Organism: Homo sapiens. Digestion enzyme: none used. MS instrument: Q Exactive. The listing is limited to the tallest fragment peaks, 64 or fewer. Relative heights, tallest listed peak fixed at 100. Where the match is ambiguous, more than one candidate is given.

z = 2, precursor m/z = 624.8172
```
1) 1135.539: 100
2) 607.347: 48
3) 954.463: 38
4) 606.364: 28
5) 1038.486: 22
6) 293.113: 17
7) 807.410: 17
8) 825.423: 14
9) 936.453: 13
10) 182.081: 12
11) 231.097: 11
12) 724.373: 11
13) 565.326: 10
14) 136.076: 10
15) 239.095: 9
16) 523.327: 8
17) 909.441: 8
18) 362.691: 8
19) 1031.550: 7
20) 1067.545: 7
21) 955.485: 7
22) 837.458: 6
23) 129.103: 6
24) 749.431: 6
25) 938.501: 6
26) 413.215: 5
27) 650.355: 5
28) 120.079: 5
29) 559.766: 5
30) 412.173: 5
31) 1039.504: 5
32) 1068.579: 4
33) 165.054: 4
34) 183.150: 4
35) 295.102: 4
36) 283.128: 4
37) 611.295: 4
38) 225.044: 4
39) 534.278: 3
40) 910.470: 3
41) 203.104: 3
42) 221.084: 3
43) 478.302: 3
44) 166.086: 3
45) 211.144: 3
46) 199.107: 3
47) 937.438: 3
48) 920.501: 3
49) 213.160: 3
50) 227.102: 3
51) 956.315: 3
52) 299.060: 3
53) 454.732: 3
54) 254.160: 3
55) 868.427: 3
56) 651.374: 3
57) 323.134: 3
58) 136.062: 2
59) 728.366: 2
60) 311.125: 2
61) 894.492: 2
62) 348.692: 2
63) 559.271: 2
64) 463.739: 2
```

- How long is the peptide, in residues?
  Peptide length = 10 residues.

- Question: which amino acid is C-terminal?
  Tyrosine, i.e. Y.

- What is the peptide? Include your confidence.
  - IPENRNLTEY (high, 99%)

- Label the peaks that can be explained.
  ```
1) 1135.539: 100 y9
2) 607.347: 48 ?
3) 954.463: 38 ?
4) 606.364: 28 ?
5) 1038.486: 22 y8
6) 293.113: 17 y2-18
7) 807.410: 17 ?
8) 825.423: 14 ?
9) 936.453: 13 ?
10) 182.081: 12 y1
11) 231.097: 11 internal-TE
12) 724.373: 11 b6
13) 565.326: 10 ?
14) 136.076: 10 immonium Y
15) 239.095: 9 ?
16) 523.327: 8 ?
17) 909.441: 8 y7
18) 362.691: 8 b6^2
19) 1031.550: 7 ?
20) 1067.545: 7 b9
21) 955.485: 7 ?
22) 837.458: 6 b7
23) 129.103: 6 ?
24) 749.431: 6 ?
25) 938.501: 6 b8
26) 413.215: 5 ?
27) 650.355: 5 ?
28) 120.079: 5 ?
29) 559.766: 5 ?
30) 412.173: 5 y3
31) 1039.504: 5 ?
32) 1068.579: 4 ?
33) 165.054: 4 ?
34) 183.150: 4 a2
35) 295.102: 4 ?
36) 283.128: 4 ?
37) 611.295: 4 ?
38) 225.044: 4 ?
39) 534.278: 3 b9^2
40) 910.470: 3 ?
41) 203.104: 3 internal-TE-28
42) 221.084: 3 ?
43) 478.302: 3 ?
44) 166.086: 3 ?
45) 211.144: 3 b2
46) 199.107: 3 internal-PE-28
47) 937.438: 3 ?
48) 920.501: 3 b8-18
49) 213.160: 3 ?
50) 227.102: 3 internal-PE
51) 956.315: 3 ?
52) 299.060: 3 ?
53) 454.732: 3 ?
54) 254.160: 3 ?
55) 868.427: 3 ?
56) 651.374: 3 ?
57) 323.134: 3 ?
58) 136.062: 2 ?
59) 728.366: 2 ?
60) 311.125: 2 y2
61) 894.492: 2 ?
62) 348.692: 2 ?
63) 559.271: 2 y9-18^2
64) 463.739: 2 ?
```

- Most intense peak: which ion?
  Ion y9 is the peak at m/z 1135.539: the last 9 residues (PENRNLTEY), charge 1+.

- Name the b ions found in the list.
  b2, b6, b7, b8 and b9.